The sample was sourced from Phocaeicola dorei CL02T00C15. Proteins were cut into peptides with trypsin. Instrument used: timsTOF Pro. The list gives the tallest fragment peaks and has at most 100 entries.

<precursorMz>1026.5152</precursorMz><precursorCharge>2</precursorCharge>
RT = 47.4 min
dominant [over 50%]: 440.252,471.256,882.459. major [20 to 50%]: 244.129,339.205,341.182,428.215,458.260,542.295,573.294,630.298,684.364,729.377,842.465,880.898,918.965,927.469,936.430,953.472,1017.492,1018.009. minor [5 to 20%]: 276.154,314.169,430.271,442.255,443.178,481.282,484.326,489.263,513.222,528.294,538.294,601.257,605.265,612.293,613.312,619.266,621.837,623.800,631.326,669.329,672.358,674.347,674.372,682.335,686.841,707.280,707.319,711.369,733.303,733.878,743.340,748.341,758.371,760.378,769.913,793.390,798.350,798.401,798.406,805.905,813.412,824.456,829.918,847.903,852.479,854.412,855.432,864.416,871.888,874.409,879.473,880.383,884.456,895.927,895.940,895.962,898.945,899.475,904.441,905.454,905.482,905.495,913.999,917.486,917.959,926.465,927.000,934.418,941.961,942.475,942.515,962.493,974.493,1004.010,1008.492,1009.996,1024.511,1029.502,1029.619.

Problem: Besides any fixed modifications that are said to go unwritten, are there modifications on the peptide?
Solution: Yes - deamidation on N6.

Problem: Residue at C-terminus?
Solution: Lysine, symbol K.

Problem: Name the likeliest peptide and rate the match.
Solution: AVSTVN[+0.9840]GVLGEAVGQMYVEK
How sure: firm

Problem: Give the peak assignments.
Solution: y2+ = 276.154, y4+ = 538.294, y5+ = 669.329, y7+ = 854.412, y8+ = 953.472, y9+ = 1024.511, b5+ = 458.260, b6+ = 573.294, b7+ = 630.298, b8+ = 729.377, b9+ = 842.465, b10+ = 899.475, b4-H2O+ = 341.182, b5-H2O+ = 440.252, b7-H2O+ = 612.293, b8-H2O+ = 711.369, b9-H2O+ = 824.456, b10-NH3+ = 882.459, p-NH3++ = 1018.009

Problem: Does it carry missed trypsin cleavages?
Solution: Missed cleavages: none.